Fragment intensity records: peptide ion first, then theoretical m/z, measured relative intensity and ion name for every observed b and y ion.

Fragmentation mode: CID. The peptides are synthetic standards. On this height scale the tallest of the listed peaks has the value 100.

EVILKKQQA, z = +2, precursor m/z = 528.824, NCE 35
[218.114,8] (y2)
[229.118,27] (b2)
[301.685,3] (y5^2+)
[342.202,22] (b3)
[346.172,5] (y3)
[356.242,4] (b6^2+)
[358.227,14] (y6^2+)
[414.769,100] (y7^2+)
[455.286,11] (b4)
[464.303,37] (y8^2+)
[474.267,42] (y4)
[484.300,71] (b8^2+)
[583.381,6] (b5)
[602.362,54] (y5)
[711.476,8] (b6)
[715.446,52] (y6)
[828.530,35] (y7)
[839.535,11] (b7)

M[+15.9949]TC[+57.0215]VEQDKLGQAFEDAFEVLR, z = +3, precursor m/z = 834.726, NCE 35
[249.090,3] (b2)
[288.203,8] (y2)
[387.271,14] (y3)
[409.121,10] (b3)
[504.710,2] (b8^2+)
[508.189,17] (b4)
[516.314,34] (y4)
[561.252,5] (b9^2+)
[563.282,6] (y9^2+)
[589.763,5] (b10^2+)
[598.801,8] (y10^2+)
[637.232,16] (b5)
[653.792,36] (b11^2+)
[662.830,6] (y11^2+)
[663.382,59] (y5)
[689.310,64] (b12^2+)
[691.341,11] (y12^2+)
[734.420,36] (y6)
[747.883,10] (y13^2+)
[762.845,41] (b13^2+)
[765.291,15] (b6)
[811.930,24] (y14^2+)
[827.366,3] (b14^2+)
[849.446,70] (y7)
[869.444,27] (y15^2+)
[880.318,16] (b7)
[884.879,26] (b15^2+)
[920.398,36] (b16^2+)
[933.473,28] (y16^2+)
[978.489,100] (y8)
[993.932,26] (b17^2+)
[997.995,92] (y17^2+)
[1008.412,8] (b8)
[1047.529,53] (y18^2+)
[1058.453,24] (b18^2+)
[1107.988,32] (b19^2+)
[1121.497,16] (b9)
[1125.557,97] (y9)
[1127.544,84] (y19^2+)
[1164.530,27] (b20^2+)
[1178.518,23] (b10)
[1196.595,47] (y10)
[1306.577,7] (b11)
[1324.653,4] (y11)
[1377.614,5] (b12)
[1381.675,9] (y12)
[1494.759,2] (y13)

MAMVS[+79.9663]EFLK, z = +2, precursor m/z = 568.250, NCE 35
[203.085,34] (b2)
[260.197,8] (y2)
[334.125,41] (b3)
[407.265,3] (y3)
[433.194,100] (b4)
[467.211,47] (y7^2+)
[502.730,12] (y8^2+)
[536.308,31] (y4)
[703.306,35] (y5)
[802.375,50] (y6)
[933.415,59] (y7)
[989.387,22] (b8)
[1004.452,28] (y8)

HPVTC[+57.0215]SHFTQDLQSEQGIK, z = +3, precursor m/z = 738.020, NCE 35
[235.119,9] (b2)
[260.197,1] (y2)
[298.136,2] (b5^2+)
[317.218,3] (y3)
[334.187,2] (b3)
[341.652,2] (b6^2+)
[395.209,2] (y7^2+)
[410.182,11] (b7^2+)
[445.277,7] (y4)
[483.716,11] (b8^2+)
[534.240,15] (b9^2+)
[573.293,1] (y10^2+)
[574.320,6] (y5)
[595.266,2] (b5)
[598.269,8] (b10^2+)
[623.817,5] (y11^2+)
[655.783,30] (b11^2+)
[661.352,34] (y6)
[682.298,8] (b6)
[712.325,16] (b12^2+)
[765.881,5] (y13^2+)
[776.354,22] (b13^2+)
[789.410,25] (y7)
[819.357,11] (b7)
[884.391,9] (b15^2+)
[889.412,5] (y15^2+)
[902.494,28] (y8)
[939.936,17] (y16^2+)
[948.421,7] (b16^2+)
[966.425,2] (b8)
[976.931,16] (b17^2+)
[989.470,54] (y17^2+)
[1017.521,23] (y9)
[1033.473,22] (b18^2+)
[1037.997,100] (y18^2+)
[1067.473,2] (b9)
[1145.580,9] (y10)
[1246.627,23] (y11)
[1393.696,6] (y12)